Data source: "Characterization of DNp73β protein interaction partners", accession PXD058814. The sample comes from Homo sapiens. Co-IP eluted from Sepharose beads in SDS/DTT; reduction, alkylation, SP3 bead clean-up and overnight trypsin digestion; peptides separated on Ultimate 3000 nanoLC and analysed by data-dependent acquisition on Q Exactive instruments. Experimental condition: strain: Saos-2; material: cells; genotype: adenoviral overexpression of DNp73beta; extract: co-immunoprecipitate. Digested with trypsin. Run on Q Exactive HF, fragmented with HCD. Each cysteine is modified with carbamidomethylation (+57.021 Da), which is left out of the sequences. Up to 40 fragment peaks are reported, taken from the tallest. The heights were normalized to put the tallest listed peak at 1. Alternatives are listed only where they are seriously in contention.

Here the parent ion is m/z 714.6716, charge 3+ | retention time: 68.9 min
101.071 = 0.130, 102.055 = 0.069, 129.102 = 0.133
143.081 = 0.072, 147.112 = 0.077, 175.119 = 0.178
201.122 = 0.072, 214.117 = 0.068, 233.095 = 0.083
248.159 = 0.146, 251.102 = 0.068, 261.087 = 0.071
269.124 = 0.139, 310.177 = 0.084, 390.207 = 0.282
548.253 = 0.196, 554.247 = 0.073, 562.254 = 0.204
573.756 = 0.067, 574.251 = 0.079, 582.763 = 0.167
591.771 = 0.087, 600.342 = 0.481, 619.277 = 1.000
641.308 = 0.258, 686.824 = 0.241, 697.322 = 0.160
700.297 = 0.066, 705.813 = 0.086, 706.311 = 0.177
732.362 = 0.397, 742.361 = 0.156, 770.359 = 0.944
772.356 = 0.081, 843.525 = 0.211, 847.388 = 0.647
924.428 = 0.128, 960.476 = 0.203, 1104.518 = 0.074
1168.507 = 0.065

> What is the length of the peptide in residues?
Peptide length = 23 residues.

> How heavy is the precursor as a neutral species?
With 1.00728 as the proton mass, (m/z − 1.00728) × 3 = 2140.993 Da.

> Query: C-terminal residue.
R, arginine.

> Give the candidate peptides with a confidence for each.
{"AGGRPAMEPGNGSLDLGGDSAGR": "99%"}

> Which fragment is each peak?
a2 (101.071), immonium E (102.055), y1 (175.119), SL internal (201.122), ME-CO internal (233.095), ME internal (261.087), PGN internal (269.124), y4 (390.207), b12^2 (548.253), y6 (562.254), b13-H2O^2 (582.763), b13^2 (591.771), y7 (619.277), b7 (641.308), y15^2 (686.824), b15^2 (705.813), y8 (732.362), a8 (742.361), b8 (770.359), y9 (847.388), b10 (924.428), y10 (960.476), y12 (1104.518)

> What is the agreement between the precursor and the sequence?
Theoretical m/z = 714.6713, thus error = +0.5 ppm.

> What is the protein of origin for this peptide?
Heterogeneous nuclear ribonucleoprotein U (HNRNPU, Q00839), residues 47 to 69.

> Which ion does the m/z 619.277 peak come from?
For m/z 619.277, the assignment is y7: the last 7 residues (GGDSAGR), charge 1+.

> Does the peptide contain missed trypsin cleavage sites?
Zero.